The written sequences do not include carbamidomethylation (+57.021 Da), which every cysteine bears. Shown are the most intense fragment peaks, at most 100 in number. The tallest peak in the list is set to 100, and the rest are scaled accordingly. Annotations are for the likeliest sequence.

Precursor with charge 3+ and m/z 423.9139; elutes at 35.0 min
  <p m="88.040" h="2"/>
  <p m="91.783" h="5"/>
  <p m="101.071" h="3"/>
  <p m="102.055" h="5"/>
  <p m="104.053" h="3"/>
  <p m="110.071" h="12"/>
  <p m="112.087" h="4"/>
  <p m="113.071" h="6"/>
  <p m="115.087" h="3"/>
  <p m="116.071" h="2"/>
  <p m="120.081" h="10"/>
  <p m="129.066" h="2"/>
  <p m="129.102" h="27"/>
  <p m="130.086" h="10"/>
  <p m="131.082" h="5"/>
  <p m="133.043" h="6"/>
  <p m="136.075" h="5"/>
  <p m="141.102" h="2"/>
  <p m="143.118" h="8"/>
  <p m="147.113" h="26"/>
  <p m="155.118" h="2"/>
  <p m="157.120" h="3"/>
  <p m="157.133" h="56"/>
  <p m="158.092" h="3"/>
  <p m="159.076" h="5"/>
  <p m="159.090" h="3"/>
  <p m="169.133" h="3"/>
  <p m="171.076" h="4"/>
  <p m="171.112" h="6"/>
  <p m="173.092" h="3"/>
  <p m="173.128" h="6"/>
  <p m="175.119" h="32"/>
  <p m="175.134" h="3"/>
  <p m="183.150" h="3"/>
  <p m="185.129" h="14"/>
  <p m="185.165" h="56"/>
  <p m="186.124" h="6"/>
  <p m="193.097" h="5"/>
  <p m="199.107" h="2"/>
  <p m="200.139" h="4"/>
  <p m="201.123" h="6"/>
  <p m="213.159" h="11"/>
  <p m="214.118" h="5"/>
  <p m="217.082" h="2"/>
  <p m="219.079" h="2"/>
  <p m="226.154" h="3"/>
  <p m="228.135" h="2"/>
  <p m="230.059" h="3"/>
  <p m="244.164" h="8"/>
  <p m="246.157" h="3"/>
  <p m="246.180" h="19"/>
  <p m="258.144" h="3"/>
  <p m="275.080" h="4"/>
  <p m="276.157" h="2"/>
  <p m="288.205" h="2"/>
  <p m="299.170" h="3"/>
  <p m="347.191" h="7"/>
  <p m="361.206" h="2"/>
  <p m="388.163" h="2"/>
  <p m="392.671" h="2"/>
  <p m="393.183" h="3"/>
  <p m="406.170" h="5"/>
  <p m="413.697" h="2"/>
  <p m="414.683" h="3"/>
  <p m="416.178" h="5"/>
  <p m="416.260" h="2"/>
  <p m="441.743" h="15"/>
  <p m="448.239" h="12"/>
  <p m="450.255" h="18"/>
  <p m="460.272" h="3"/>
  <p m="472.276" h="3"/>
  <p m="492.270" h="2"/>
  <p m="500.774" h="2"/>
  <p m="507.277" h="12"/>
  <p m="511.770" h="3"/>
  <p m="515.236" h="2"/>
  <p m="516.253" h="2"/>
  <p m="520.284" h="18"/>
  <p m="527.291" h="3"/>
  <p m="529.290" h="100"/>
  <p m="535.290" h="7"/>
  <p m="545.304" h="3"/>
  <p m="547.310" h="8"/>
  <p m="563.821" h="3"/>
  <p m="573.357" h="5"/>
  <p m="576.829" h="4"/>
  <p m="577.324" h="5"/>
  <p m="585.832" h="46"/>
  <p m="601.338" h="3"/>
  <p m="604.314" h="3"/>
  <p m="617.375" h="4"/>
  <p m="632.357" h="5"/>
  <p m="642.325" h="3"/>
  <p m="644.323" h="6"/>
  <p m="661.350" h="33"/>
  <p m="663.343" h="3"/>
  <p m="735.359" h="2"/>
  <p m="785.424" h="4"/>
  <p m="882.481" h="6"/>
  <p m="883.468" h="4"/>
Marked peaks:
| m/z | ion |
|---|---|
| 175.12 | y1 +R |
| 288.21 | y2 +I |
| 416.26 | y3 +Q |
| 545.30 | y4 +E |
| 450.26 | y7^2+ +PTR |
| 529.29 | y9^2+ +GT |
| 585.83 | y10^2+ +L |
| 213.16 | b2 +VL |
| 158.09 | y1-17 |
| 527.29 | y4-18 |
| 785.42 | y6-17 |
| 882.48 | y7-17 |
| 441.74 | y7-17^2+ |
| 492.27 | y8-17^2+ |
| 520.28 | y9-18^2+ |
| 576.83 | y10-18^2+ |
| 577.32 | y10-17^2+ |
| 185.17 | a2 |
| 131.08 | int(GT-28) |
| 143.12 | int(LG-28) |
| 159.08 | int(GT) |
| 171.11 | int(LG) |
| 199.11 | int(TP) |
| 101.07 | imm(Q) |
| 102.06 | imm(E) |
| 112.09 | imm(R-17) |
Putative peptide: VLGTPTREQIR (0.99)
Mods: none
Formula: C54H96N18O17
Matched intensity: 45%
Bond coverage: 7 of 10
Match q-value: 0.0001
Observed mass: 1268.720 Da
Order taken from the database: G3-T4, P5-R7

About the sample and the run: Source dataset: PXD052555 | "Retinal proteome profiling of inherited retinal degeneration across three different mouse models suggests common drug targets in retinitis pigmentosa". The sample analysed here came from Mus musculus. Sample conditions: material: retina; genotype: wild type; health: healthy; time: postnatal day 38; setting: dark rearing to postnatal day 28, then cyclic light rearing for 9 days; sex: female. The protein sample was treated with trypsin for digestion. The measurements used Q Exactive as the mass spectrometer and HCD for fragmentation.